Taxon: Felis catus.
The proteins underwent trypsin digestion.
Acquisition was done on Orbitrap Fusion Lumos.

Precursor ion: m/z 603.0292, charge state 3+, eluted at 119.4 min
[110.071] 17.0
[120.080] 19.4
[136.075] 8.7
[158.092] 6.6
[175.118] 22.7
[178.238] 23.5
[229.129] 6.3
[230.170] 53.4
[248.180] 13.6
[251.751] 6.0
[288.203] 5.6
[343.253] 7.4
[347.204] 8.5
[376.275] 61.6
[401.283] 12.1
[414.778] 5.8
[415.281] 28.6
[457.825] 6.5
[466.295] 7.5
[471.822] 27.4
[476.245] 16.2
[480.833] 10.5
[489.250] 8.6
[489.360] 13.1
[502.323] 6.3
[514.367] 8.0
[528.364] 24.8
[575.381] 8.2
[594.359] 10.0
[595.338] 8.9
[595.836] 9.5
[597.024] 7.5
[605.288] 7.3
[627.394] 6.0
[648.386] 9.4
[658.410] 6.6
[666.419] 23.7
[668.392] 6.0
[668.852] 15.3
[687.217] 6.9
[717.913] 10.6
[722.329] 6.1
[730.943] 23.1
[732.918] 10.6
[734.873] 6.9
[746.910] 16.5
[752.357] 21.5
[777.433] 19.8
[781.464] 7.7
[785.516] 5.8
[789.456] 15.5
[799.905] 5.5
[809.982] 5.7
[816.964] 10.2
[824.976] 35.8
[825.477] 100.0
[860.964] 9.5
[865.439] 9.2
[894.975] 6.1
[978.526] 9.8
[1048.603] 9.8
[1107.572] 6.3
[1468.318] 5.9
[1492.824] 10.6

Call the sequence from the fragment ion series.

The precursor at m/z 603.0292, charge 3+, has a neutral mass of 1806.066 Da.

y series | from C-terminus | start H2O + H+ (19.018):
y1 175.118: +156.100 = R
y3 347.204: +172.086 = tentatively A + T, order unknown
y4 476.245: +129.041 = E
y5 605.288: +129.043 = a mass that would fit E
y6 752.357: +147.069 = F
y7 865.439: +113.082 = L/I
y8 978.526: +113.087 = L/I
y9 1107.572: +129.046 = E
From the last y ion to the whole peptide (MH+): 699.50 = tentatively K(+229.16) + L/I, after taking off the terminal +229.16, order unknown

These steps get as far as {699.50}ELLF{129.043}E{172.086}R, leaving the gaps open. Each L may be isoleucine.

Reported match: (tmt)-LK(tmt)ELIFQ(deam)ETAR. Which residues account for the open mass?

699.50 Da is (tmt)-LK(tmt), whose residues add up to 699.505.
129.043 Da is Q(deam), whose residues add up to 129.043.
172.086 Da is TA, whose residues add up to 172.085.
Total: 1806.066 Da calculated, 1806.066 Da from the precursor.

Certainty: secure
Assigned peaks: imm F = 120.08, y(1)-NH3 = 158.09, y(1) = 175.12, y(2)-NH3 = 229.13, intact tag = 230.17, b(1) = 343.25, y(3) = 347.20, b(3)^2 = 415.28, b(4)^2 = 471.82, y(4) = 476.25, b(5)^2 = 528.36, prec-H2O^3 = 597.02, y(5) = 605.29, b(7)^2 = 666.42, b(8)^2 = 730.94, y(10)^2 = 732.92, y(6) = 752.36, b(9)^2 = 781.46, y(7) = 865.44, y(8) = 978.53, y(9) = 1107.57